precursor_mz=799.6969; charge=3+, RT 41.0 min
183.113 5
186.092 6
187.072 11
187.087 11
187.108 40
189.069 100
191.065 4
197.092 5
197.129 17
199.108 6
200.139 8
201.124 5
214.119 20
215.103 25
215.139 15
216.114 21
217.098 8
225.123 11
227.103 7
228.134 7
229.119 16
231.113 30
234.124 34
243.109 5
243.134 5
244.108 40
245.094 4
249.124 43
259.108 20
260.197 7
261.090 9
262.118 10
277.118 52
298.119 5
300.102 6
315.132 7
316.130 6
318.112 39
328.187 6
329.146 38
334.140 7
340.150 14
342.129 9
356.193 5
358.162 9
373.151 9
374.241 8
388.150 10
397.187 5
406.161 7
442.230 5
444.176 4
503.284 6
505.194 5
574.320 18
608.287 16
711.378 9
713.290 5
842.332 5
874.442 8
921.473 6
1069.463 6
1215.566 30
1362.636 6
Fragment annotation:
  189.07 b2
  260.20 y2
  300.10 b3-18
  315.13 internal-AEN
  318.11 b3
  328.19 internal-IDV
  329.15 internal-DVN
  340.15 internal-EID-18
  342.13 internal-PED
  356.19 y6^2
  358.16 internal-EID
  374.24 y3
  388.15 internal-EFE-18
  406.16 internal-EFE
  442.23 internal-IDVN
  503.28 y4
  505.19 internal-PEDY
  574.32 y5
  608.29 y10^2
  711.38 y6
  713.29 internal-PEDYHA
  874.44 y7
  1215.57 y10
  1362.64 y11
Candidates:
- GMEFEIDVNFPEDYHAENLK [confident, 99%]
Modifications: none | Molecular formula: C107H153N25O36S | Theoretical neutral mass: 2396.0631 Da | Error: +2.4 ppm | Explained intensity: 40% | Backbone bonds with an ion: 10 of 19 | Protein: Trigger factor (tig, A0A191W2Z4) | Position in protein: 208-227 | Precursor neutral mass: 2396.069 Da | Residues the ladder does not order: G1-M2, F4-N9, P11-D13, L19-K20

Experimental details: The sample was taken from Vibrio anguillarum. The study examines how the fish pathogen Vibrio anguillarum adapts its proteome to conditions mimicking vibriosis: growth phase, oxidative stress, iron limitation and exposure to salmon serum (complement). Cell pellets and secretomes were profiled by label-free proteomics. Cleaved with trypsin. The fragmentation method was HCD, and the measurements were made on Q Exactive.